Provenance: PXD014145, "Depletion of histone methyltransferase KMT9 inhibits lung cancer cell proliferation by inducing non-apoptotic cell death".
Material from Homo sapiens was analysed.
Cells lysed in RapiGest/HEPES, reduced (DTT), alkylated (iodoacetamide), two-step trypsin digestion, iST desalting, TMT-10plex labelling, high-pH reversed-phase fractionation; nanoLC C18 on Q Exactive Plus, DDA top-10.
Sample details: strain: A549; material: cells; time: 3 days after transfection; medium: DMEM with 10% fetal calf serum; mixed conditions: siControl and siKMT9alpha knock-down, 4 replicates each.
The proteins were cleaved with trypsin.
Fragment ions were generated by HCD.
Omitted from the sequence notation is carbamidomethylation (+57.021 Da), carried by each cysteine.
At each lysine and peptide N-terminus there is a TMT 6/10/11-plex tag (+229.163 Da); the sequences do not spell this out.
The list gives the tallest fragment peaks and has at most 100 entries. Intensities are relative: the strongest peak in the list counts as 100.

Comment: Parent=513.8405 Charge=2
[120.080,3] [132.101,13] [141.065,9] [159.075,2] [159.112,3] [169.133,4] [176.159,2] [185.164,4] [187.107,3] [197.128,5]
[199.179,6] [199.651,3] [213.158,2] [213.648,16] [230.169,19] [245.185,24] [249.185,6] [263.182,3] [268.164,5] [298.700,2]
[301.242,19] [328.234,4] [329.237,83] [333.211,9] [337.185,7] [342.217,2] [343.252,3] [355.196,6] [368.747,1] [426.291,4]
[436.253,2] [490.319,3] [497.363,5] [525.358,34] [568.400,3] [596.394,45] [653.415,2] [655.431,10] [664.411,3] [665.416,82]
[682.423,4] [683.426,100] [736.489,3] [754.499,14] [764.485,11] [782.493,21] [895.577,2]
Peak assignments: 132.101 y1+ +I, 245.185 y2+ +L, 329.237 b1+ +V, 426.291 b2+ +P, 525.358 b3+ +V, 596.394 b4+ +A, 683.426 b5+ +S, 782.493 b6+ +V, 895.577 b7+ +L, 665.416 b5-H2O+, 764.485 b6-H2O+, 301.242 a1+, 497.363 a3+, 568.400 a4+, 655.431 a5+, 754.499 a6+, 141.065 internal AS-H2O, 159.075 internal AS, 159.112 internal SV-CO, 169.133 internal PV-CO, 185.164 internal VL-CO, 187.107 internal SV, 197.128 internal PV, 213.158 internal VL, 268.164 internal PVA, 355.196 internal PVAS, 230.169 whole tag
Best candidate: VPVASVLI (tentative); VPVASVLL (tentative)
The I/L forms fit the peaks equally well.
Neutral mass: 1025.666 Da